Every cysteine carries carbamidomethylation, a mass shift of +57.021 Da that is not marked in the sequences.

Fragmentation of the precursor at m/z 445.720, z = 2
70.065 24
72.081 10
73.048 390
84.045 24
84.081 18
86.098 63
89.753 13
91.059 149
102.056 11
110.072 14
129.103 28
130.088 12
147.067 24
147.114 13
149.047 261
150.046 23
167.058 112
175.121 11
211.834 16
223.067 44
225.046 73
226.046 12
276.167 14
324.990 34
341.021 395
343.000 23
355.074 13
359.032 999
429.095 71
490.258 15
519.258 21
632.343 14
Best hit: EEINETR
ID confidence: 65%
Measured neutral mass: 889.425 Da
Ions assigned: imm(E-H2O) 84.045, imm(L/I) 86.098, a1 102.056, y1 175.121, y2 276.167, y4 519.258, y5 632.343

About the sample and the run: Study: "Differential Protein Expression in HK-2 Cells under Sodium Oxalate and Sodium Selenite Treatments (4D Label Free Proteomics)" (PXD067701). Species: Homo sapiens. enzyme=trypsin. Which instrument and fragmentation? Q Exactive and HCD.